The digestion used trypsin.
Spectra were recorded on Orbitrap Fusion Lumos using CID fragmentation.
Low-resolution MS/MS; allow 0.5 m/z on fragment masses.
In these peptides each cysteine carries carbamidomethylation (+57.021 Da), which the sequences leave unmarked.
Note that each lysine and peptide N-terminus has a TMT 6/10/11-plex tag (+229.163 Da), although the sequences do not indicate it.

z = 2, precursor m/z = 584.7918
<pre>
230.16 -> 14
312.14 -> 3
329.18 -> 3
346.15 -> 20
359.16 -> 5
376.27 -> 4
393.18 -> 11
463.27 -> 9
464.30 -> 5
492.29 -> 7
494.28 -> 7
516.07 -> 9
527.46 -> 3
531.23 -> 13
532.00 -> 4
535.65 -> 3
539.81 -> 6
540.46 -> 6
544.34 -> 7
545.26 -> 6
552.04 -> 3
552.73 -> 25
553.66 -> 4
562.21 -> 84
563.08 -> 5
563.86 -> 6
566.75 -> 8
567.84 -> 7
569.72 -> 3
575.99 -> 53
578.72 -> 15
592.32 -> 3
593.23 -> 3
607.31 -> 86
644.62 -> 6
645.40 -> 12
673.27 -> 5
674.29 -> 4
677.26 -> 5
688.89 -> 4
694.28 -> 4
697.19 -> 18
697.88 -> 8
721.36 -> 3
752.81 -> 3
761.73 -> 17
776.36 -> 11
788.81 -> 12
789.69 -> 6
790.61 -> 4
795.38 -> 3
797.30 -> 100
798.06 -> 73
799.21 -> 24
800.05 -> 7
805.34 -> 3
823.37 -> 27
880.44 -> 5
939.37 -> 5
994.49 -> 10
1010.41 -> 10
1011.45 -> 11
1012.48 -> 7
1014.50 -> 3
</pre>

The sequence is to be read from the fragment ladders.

Converting the precursor at m/z 584.7918 (2+) to neutral mass gives 1167.569 Da.

In the y series, reading runs from the C-terminus and begins at water plus a proton (19.018):
y(n) 346.15: +327.13 = residues left unassigned
y(n) 562.21: +216.06 = perhaps D + T, or E + S (order unknown)
y(n) 677.26: +115.05 = D
y(n) 776.36: +99.10 = V
The last y ion falls 392.22 short of MH+, which corresponds to Y with the terminal +229.16

b ions read from the N-terminal end; the starting point is a proton (1.007):
b1 393.18: +392.17 = Y with the terminal +229.16
b2 492.29: +99.11 = V
b3 607.31: +115.02 = D
b4 694.28: +86.97 = S
b5 823.37: +129.09 = E
b6 880.44: +57.07 = G
b7 994.49: +114.05 = N
From: last b ion; to: whole peptide (MH+ - H2O); difference: 156.08 = R

The spectrum is assigned to YVDSEGNR, calculated mass 1167.572 Da.

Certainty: 99%
Fragment annotation: y3-NH3 329.18, y3 346.15, b1 393.18, b2 492.29, y5 562.21, y5 isotope 563.08, parent-H2O²⁺ 575.99, b3 607.31, y6 677.26, b4 694.28, y7 776.36, a5 795.38, b5-H2O 805.34, b5 823.37, b6 880.44, b7 994.49